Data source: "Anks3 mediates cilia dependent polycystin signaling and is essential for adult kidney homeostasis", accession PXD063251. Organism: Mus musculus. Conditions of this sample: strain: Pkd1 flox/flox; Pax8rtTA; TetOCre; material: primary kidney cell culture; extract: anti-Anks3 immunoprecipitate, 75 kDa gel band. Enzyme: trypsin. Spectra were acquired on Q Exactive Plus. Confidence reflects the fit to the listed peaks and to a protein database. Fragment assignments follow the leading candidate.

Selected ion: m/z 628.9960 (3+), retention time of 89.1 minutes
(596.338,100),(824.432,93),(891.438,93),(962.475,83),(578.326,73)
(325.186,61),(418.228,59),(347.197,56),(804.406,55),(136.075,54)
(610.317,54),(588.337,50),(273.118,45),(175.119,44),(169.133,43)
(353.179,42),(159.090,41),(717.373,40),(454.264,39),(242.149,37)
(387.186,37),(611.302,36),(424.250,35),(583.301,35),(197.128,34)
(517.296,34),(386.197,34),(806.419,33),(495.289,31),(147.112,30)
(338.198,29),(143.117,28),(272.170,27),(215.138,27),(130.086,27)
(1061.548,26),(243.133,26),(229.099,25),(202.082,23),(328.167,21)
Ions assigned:
y1	147.11
y4	418.23
y5	517.30
y6	588.34
y7	717.37
y8	804.41
y9	891.44
y10	962.48
y11	1061.55
b2	197.13
b3	325.19
b4	424.25
b5	495.29
b6	596.34
b8	824.43
y1-NH3	130.09
b6-H2O	578.33
b8-H2O	806.42
a2	169.13
internal-PM	229.10
internal-AVA	242.15
internal-PMV	328.17
internal-SEAV	387.19
Match: PVQVATPMVASSEAVAAEK 0.99
Mods: none | Formula: C81H137N21O28S | Mass error: -0.0 ppm | Explained intensity: 64% | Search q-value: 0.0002 | Protein: Rab11 family-interacting protein 5 (Rab11fip5, Q8R361) | Location: 429-447 | Residues whose order the peaks leave open: P1-V2, P7-M8, A16-E18